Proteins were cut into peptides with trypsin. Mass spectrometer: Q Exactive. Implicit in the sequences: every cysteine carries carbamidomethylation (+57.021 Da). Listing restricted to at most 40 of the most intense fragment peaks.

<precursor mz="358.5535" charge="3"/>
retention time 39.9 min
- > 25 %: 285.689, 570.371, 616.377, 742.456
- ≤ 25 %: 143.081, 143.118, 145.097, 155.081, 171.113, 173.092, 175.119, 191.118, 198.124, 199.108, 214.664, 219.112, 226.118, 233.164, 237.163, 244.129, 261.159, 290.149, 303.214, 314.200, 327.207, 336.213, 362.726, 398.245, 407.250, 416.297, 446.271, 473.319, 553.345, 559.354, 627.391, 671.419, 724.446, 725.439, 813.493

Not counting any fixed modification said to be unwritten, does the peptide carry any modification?
No, there is none to report.

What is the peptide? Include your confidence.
{"IFAATPGLKR": "99%"}

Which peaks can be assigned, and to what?
143.08 int(AA); 143.12 int(GL-CO); 145.10 int(AT-CO); 155.08 int(PG); 171.11 int(GL); 173.09 int(AT); 175.12 y1; 191.12 int(FA-CO); 199.11 int(TP); 219.11 int(FA); 226.12 int(AAT-H2O); 233.16 a2; 237.16 y4^2; 244.13 int(AAT); 261.16 b2; 285.69 y5^2; 290.15 int(FAA); 303.21 y2; 327.21 y6-H2O^2; 336.21 y6^2; 362.73 y7-H2O^2; 398.25 y8-H2O^2; 407.25 y8^2; 416.30 y3; 473.32 y4; 553.35 y5-NH3; 570.37 y5; 671.42 y6; 724.45 y7-H2O; 742.46 y7; 813.49 y8

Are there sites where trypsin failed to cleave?
1 missed, following K9.

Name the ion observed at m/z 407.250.
The ion y8^2 gives the peak at m/z 407.250; it corresponds to the last 8 residues (AATPGLKR), charge 2+.

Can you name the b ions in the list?
b2.